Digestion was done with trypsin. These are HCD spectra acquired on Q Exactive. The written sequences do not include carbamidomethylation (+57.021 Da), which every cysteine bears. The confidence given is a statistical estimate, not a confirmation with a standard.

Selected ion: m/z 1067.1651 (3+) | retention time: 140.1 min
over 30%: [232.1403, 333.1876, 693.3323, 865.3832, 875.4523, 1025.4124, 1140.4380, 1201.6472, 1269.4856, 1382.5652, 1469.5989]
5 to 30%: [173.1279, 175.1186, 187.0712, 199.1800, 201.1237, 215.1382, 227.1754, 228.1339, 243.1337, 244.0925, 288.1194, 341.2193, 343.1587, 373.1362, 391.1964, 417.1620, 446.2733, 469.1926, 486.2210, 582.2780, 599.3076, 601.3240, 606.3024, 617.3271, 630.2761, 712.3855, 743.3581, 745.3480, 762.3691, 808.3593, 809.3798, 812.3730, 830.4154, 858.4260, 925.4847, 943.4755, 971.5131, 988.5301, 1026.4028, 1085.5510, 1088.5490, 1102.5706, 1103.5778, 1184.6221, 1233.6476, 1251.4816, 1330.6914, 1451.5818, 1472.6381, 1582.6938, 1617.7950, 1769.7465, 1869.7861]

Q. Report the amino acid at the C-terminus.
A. Arginine, R.

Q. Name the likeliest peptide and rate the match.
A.
1. ILNEELYLNVETGEISLEDCGDSCLTGR: high, 99%

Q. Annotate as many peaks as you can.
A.
m/z 173.1279: IS-CO internal
m/z 175.1186: y1
m/z 187.0712: GE internal
m/z 199.1800: a2
m/z 201.1237: IS internal
m/z 215.1382: LT internal
m/z 227.1754: b2
m/z 228.1339: LN internal
m/z 232.1403: y2
m/z 243.1337: EL internal
m/z 244.0925: NE internal
m/z 288.1194: ETG internal
m/z 333.1876: y3
m/z 341.2193: b3
m/z 343.1587: NVE internal
m/z 373.1362: NEE internal
m/z 391.1964: YLN internal
m/z 417.1620: ETGE internal
m/z 446.2733: y4
m/z 486.2210: LNEE internal
m/z 582.2780: b5-NH3
m/z 599.3076: b5
m/z 606.3024: y5
m/z 693.3323: y6
m/z 712.3855: b6
m/z 808.3593: y7
m/z 858.4260: b7-NH3
m/z 865.3832: y8
m/z 875.4523: b7
m/z 971.5131: b8-NH3
m/z 988.5301: b8
m/z 1025.4124: y9
m/z 1085.5510: b9-NH3
m/z 1102.5706: b9
m/z 1103.5778: b9 13C
m/z 1140.4380: y10
m/z 1184.6221: b10-NH3
m/z 1201.6472: b10
m/z 1251.4816: y11-H2O
m/z 1269.4856: y11
m/z 1330.6914: b11
m/z 1382.5652: y12
m/z 1451.5818: y13-H2O
m/z 1469.5989: y13
m/z 1582.6938: y14
m/z 1617.7950: b14
m/z 1869.7861: y17

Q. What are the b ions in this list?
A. b2, b3, b5, b6, b7, b8, b9, b10, b11 and b14.